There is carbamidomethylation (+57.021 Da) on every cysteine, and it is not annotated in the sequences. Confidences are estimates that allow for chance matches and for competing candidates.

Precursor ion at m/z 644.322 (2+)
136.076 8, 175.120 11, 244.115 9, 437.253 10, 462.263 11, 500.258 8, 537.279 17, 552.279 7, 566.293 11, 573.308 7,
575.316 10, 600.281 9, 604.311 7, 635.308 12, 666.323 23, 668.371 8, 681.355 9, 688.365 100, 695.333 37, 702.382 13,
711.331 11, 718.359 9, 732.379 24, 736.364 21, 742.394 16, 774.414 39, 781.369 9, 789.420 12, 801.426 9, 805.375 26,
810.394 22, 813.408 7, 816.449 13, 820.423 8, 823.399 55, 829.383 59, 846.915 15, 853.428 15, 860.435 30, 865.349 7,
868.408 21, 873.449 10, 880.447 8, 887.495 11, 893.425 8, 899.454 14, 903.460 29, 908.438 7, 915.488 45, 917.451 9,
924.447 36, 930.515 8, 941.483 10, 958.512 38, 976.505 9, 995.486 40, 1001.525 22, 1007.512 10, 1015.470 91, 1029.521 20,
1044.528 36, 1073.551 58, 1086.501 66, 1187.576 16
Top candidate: GWENLPESSLR (99%)
Modified residues: none | Formula: C56H86N16O19 | Monoisotopic mass: 1286.6255 Da | Explained intensity: 17% | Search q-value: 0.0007 | Protein: Choline kinase, putative (BN1205_011680, B9QIG6) | Protein's organism: Toxoplasma gondii | Precursor neutral mass: 1286.629 Da | Order not fixed by the main ion series: G1-W2, N4-L5, P6-E7, S8-L10
Peak annotations: 688.365 [y6], 915.488 [y8], 1044.528 [y9], 635.308 [prec-H2O++], 175.120 [y1], 462.263 [y4], 600.281 [b5], 573.308 [y5-H2O]
Likely interfering peptide: TLTHEEVNALQEEVYR, 3+, precursor 644.32. Ions: 437.253 [y3], 566.293 [y4], 695.333 [y5], 711.331 [b6], 823.399 [y6], 924.447 [b8], 995.486 [b9], 1007.512 [y8]

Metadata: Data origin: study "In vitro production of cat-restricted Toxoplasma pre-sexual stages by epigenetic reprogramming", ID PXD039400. Species listed for the study: Homo sapiens and Toxoplasma gondii RH. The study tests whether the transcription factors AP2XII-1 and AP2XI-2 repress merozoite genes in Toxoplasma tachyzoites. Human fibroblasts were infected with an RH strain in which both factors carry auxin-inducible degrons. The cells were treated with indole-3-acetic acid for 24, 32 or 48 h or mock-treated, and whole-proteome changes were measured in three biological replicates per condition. The sample: strain: RH AP2XII-1 mAID / AP2XI-2 mAID; material: infected human foreskin fibroblast cells; genotype: AP2XII-1 and AP2XI-2 conditional double knockdown (auxin-inducible degron); treatment: indole-3-acetic acid (AP2 depletion); time: 48 h; medium: DMEM with 10% fetal bovine serum. Enzymatic digestion was performed using trypsin. Recorded on Q Exactive HF.